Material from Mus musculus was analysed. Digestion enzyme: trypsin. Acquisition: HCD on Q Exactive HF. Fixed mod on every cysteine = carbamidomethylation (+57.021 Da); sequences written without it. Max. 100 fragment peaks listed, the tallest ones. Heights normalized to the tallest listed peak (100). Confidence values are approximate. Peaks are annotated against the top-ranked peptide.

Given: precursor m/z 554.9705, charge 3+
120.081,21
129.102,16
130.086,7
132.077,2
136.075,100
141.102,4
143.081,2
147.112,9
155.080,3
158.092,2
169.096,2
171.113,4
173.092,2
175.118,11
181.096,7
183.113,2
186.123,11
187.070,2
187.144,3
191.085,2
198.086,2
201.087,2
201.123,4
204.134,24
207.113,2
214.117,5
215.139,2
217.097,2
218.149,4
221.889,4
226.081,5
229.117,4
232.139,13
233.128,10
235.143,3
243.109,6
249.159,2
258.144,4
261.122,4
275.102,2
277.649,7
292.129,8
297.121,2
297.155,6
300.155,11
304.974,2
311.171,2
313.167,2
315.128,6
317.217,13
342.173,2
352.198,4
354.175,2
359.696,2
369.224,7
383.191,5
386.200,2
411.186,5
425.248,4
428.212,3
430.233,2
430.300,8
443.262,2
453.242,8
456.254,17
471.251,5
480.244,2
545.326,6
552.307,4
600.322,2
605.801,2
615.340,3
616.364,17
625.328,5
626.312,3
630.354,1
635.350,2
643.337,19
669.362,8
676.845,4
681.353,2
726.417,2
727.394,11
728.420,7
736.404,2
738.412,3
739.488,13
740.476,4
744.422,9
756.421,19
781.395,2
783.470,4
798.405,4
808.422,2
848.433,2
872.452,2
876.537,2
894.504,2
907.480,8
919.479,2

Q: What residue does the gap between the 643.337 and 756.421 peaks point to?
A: A difference of 113.084 is observed; it matches leucine or isoleucine (L/I), residue mass 113.084.

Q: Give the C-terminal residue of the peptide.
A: That is lysine (K).

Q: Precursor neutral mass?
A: By the relation M = (m/z − 1.00728) × 3, M is 1661.890 Da.

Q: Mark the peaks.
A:
y_1-H2O 129.10
y_1-NH3 130.09
imm Y 136.08
y_1 147.11
int TA-H2O 155.08
int LG 171.11
int TA 173.09
int VT-H2O 183.11
y_2-H2O 186.12
int AD 187.07
int VT 201.12
y_2 204.13
int NV 214.12
int DL 229.12
b_2 258.14
b_5-H2O^2 277.65
int YQ 292.13
int ADL 300.16
b_6-H2O^2 313.17
int QAD 315.13
y_3 317.22
b_3-H2O 354.18
int NVTA 386.20
int QADL 428.21
y_4 430.30
a_4 443.26
b_4-H2O 453.24
b_4 471.25
y_5 545.33
a_6 615.34
y_6 616.36
b_6-H2O 625.33
b_6-NH3 626.31
b_6 643.34
y_7-H2O 726.42
y_7-NH3 727.39
b_7-H2O 738.41
y_7 744.42
b_7 756.42
y_8 907.48
b_8 919.48

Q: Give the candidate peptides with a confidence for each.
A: KENVTALYQADLLGK
Conf.: near certain

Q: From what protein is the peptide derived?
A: Kinetochore-associated protein 1 (Kntc1, Q8C3Y4), residues 24 to 38.

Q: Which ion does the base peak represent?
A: The identity of the m/z 136.075 peak is imm Y: the immonium ion of tyrosine.